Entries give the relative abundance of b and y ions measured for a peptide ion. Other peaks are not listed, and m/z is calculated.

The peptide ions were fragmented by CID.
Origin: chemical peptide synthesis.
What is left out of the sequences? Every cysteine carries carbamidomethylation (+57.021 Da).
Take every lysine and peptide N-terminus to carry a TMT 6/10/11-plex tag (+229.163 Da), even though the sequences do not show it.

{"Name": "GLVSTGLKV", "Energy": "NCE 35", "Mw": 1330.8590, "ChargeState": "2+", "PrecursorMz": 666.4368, "peak_mz": [287.192, 400.276, 475.344, 499.344, 586.376, 588.428, 607.897, 645.450, 687.424, 744.445, 746.497, 833.529, 857.529, 932.598, 1045.682], "int": [190, 490, 230, 480, 220, 130, 1000, 330, 120, 150, 260, 840, 220, 460, 110], "label": ["b1", "b2", "y2", "b3", "b4", "y3", "b8++", "y4", "b5", "b6", "y5", "y6", "b7", "y7", "y8"]}

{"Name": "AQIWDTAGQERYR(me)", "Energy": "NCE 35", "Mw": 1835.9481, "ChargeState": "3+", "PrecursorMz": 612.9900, "peak_mz": [189.135, 254.653, 301.207, 352.198, 411.714, 429.266, 447.233, 497.757, 508.299, 542.350, 555.270, 648.310, 704.852, 728.429, 743.386, 768.881, 822.422, 824.918, 843.456, 944.504, 994.506, 1015.541, 1329.664], "int": [30, 80, 30, 30, 30, 100, 40, 1000, 20, 220, 30, 40, 30, 60, 120, 50, 30, 80, 630, 30, 30, 10, 40], "label": ["y1", "y3++", "b1", "y2", "y6++", "b2", "y7++", "y8++", "y3", "b3", "y9++", "y10++", "y11++", "b4", "b11++", "y12++", "y6", "b12++", "b5", "b6", "y8", "b7", "b10"]}

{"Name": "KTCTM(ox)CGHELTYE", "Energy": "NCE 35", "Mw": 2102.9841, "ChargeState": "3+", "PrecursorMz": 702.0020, "peak_mz": [311.124, 412.171, 475.281, 525.255, 628.750, 654.298, 657.324, 725.854, 790.375, 791.357, 846.917, 848.378, 897.441], "int": [200, 67, 333, 67, 200, 67, 200, 600, 1000, 200, 867, 200, 333], "label": ["y2", "y3", "b4++", "y4", "y10++", "y5", "b7++", "b8++", "b9++", "y6", "b10++", "y7", "b11++"]}

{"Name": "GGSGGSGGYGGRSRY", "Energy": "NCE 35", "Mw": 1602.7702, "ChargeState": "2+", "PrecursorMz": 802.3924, "peak_mz": [425.214, 431.245, 488.267, 545.288, 581.315, 590.289, 632.320, 633.805, 659.300, 689.342, 695.358, 711.855, 746.363, 909.426, 966.448, 1023.469, 1179.570, 1266.602], "int": [20, 10, 10, 10, 10, 51, 20, 30, 10, 40, 20, 1000, 30, 30, 20, 10, 30, 10], "label": ["y3", "b3", "b4", "b5", "y4", "b12++", "b6", "b13++", "y14++", "b7", "y6", "b14++", "b8", "b9", "b10", "b11", "b12", "b13"]}

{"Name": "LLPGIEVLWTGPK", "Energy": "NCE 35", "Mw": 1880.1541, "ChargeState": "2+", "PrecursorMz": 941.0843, "peak_mz": [343.254, 376.276, 456.338, 473.328, 530.350, 553.391, 610.413, 631.398, 636.382, 713.419, 723.497, 769.961, 817.477, 852.539, 930.561, 951.608, 1029.629, 1064.692, 1158.672, 1250.771, 1271.756, 1328.778, 1351.819, 1408.840, 1425.830, 1505.893, 1538.914], "int": [230, 100, 390, 130, 230, 30, 50, 260, 10, 30, 90, 70, 300, 190, 140, 100, 90, 210, 190, 130, 30, 40, 120, 50, 1000, 20, 130], "label": ["b1", "y1", "b2", "y2", "y3", "b3", "b4", "y4", "y9++", "y11++", "b5", "y12++", "y5", "b6", "y6", "b7", "y7", "b8", "y8", "b9", "y9", "y10", "b10", "b11", "y11", "b12", "y12"]}

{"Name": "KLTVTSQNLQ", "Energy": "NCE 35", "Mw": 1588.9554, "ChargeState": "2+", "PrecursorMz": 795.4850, "peak_mz": [374.203, 501.342, 544.858, 587.428, 608.887, 665.908, 690.342, 700.512, 722.450, 801.560, 900.628, 1001.676, 1088.708, 1216.767, 1330.809, 1443.894], "int": [10, 30, 30, 50, 170, 920, 10, 90, 1000, 20, 60, 50, 20, 40, 20, 10], "label": ["y3", "b5++", "b6++", "b1", "b7++", "b8++", "y6", "b2", "b9++", "b3", "b4", "b5", "b6", "b7", "b8", "b9"]}

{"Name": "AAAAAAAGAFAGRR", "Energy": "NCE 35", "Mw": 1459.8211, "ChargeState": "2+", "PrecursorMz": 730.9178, "peak_mz": [301.207, 331.220, 372.244, 388.242, 438.744, 443.282, 459.279, 474.262, 514.319, 545.299, 580.818, 585.356, 606.347, 643.862, 656.393, 677.384, 784.451, 805.443, 855.489, 876.480, 947.517, 1002.557, 1018.554, 1073.594, 1089.591, 1130.616, 1160.628, 1286.717], "int": [108, 31, 138, 15, 15, 185, 46, 15, 215, 46, 15, 231, 31, 754, 338, 62, 92, 62, 154, 62, 77, 92, 108, 108, 62, 46, 46, 1000], "label": ["b1", "y2", "b2", "y3", "y9++", "b3", "y4", "y10++", "b4", "y12++", "y13++", "b5", "y5", "b13++", "b6", "y6", "b8", "y8", "b9", "y9", "y10", "b10", "y11", "b11", "y12", "b12", "y13", "b13"]}

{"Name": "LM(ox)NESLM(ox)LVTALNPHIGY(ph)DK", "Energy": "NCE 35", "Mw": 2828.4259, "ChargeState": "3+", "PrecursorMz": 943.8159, "peak_mz": [343.254, 376.276, 452.723, 490.290, 491.303, 521.252, 569.778, 604.333, 626.800, 683.342, 718.860, 733.375, 734.332, 769.384, 791.354, 818.919, 820.407, 875.461, 904.438, 933.491, 948.978, 963.505, 1005.520, 1020.047, 1041.497, 1048.558, 1080.527, 1113.558, 1138.550, 1170.073, 1170.579, 1193.611, 1227.586, 1244.097, 1252.593, 1292.679, 1365.677, 1393.727, 1436.714, 1464.764, 1537.761, 1577.848, 1691.891], "int": [30, 450, 10, 50, 70, 170, 1000, 40, 240, 250, 70, 100, 130, 170, 690, 80, 70, 140, 590, 110, 20, 190, 40, 210, 240, 120, 170, 30, 580, 30, 80, 60, 310, 30, 130, 140, 60, 30, 30, 50, 30, 80, 160], "label": ["b1", "y1", "y5++", "b2", "y2", "y6++", "y7++", "b3", "y8++", "y9++", "y10++", "b4", "y3", "y11++", "y4", "y12++", "b5", "y13++", "y5", "b6", "y14++", "b15++", "y15++", "b16++", "y6", "b17++", "b7", "y17++", "y7", "b18++", "y18++", "b8", "b19++", "y19++", "y8", "b9", "y9", "b10", "y10", "b11", "y11", "b12", "b13"]}